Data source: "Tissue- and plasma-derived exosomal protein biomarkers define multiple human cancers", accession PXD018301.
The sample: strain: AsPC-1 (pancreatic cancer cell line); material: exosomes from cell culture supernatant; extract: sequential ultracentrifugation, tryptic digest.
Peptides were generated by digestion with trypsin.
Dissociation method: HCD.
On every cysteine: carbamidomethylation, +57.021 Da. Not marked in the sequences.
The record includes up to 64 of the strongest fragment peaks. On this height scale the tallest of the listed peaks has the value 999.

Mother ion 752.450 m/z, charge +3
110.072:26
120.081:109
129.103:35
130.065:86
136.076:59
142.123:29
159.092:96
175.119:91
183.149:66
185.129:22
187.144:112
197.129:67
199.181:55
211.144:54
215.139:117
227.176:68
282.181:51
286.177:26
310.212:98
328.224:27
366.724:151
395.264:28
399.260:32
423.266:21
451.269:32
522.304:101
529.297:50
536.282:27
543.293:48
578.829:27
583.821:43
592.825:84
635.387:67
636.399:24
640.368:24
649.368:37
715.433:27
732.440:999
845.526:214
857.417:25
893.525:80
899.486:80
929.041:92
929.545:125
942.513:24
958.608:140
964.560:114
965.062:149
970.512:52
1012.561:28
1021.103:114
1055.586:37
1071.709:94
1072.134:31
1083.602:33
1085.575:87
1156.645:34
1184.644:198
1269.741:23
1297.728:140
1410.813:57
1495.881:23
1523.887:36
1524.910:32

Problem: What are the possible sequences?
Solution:
1. LTLAAGTRDWVLLLPLALYR (probable, 95%)

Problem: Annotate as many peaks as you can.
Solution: 175.119 -> y(1), 451.269 -> y(3), 522.304 -> y(4), 635.387 -> y(5), 732.440 -> y(6), 366.724 -> y(6)²⁺, 845.526 -> y(7), 423.266 -> y(7)²⁺, 958.608 -> y(8), 893.525 -> y(15)²⁺, 929.041 -> y(16)²⁺, 964.560 -> y(17)²⁺, 1021.103 -> y(18)²⁺, 215.139 -> b(2), 328.224 -> b(3), 399.260 -> b(4), 1085.575 -> b(10), 543.293 -> b(10)²⁺, 1184.644 -> b(11), 592.825 -> b(11)²⁺, 1297.728 -> b(12), 649.368 -> b(12)²⁺, 1410.813 -> b(13), 1523.887 -> b(14), 197.129 -> b(2)-H2O, 310.212 -> b(3)-H2O, 583.821 -> b(11)-H2O²⁺, 640.368 -> b(12)-H2O²⁺, 187.144 -> a(2), 1156.645 -> a(11), 1269.741 -> a(12), 183.149 -> int. LP-CO, 185.129 -> int. LA, 199.181 -> int. LL-CO, 211.144 -> int. LP, 227.176 -> int. LL, 282.181 -> int. PLA, 286.177 -> int. TLA, 395.264 -> int. LPLA, 136.076 -> immonium Y, 159.092 -> immonium W, 929.545 -> y(16)²⁺ isotope, 965.062 -> y(17)²⁺ isotope

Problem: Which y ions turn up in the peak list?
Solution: y1, y3, y4, y5, y6, y7, y8, y15, y16, y17 and y18.

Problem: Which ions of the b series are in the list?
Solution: b2, b3, b4, b10, b11, b12, b13 and b14.

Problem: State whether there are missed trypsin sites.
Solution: 1 found, after R8.